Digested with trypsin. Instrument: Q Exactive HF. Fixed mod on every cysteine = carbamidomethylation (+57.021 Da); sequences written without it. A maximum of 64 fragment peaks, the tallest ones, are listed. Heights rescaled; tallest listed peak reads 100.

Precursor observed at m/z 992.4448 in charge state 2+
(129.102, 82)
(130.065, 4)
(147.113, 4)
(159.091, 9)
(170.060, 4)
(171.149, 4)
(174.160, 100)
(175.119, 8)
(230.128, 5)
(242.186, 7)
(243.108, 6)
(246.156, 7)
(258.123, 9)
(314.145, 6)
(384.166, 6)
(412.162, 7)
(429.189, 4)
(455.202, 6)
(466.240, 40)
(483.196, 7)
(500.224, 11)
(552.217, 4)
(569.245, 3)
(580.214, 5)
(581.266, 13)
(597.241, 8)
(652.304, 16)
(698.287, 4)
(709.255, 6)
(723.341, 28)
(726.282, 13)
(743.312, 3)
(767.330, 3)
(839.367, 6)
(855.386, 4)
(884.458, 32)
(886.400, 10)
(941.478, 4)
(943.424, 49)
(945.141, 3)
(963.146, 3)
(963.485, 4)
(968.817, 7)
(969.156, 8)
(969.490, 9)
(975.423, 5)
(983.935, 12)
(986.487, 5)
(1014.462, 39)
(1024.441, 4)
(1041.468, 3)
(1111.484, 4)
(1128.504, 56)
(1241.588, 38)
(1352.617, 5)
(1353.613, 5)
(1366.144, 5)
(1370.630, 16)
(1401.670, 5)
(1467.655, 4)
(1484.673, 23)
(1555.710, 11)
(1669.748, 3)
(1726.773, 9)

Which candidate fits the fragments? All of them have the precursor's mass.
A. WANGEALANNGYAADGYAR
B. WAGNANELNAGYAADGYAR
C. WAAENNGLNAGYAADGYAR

WAGNANELNAGYAADGYAR, listed as B. b and y ions matched: 13 for A, 21 for B and 15 for C.

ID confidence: 90%
Fragment ions:
ion	m/z
imm W	159.091
y1	175.119
a2	230.128
AGN internal	243.108
y2	246.156
b2	258.123
AGNA internal	314.145
b4-NH3	412.162
b4	429.189
y4	466.240
b5-NH3	483.196
b5	500.224
y5	581.266
b6-NH3	597.241
y6	652.304
y7	723.341
b7-NH3	726.282
b7	743.312
b8-NH3	839.367
y8	886.400
y9	943.424
p-NH3^2+	983.935
y10	1014.462
b10-NH3	1024.441
b10	1041.468
y11-NH3	1111.484
y11	1128.504
y12	1241.588
y13-H2O	1352.617
y13-NH3	1353.613
y13	1370.630
y14-NH3	1467.655
y14	1484.673
y15	1555.710
y16	1669.748
y17	1726.773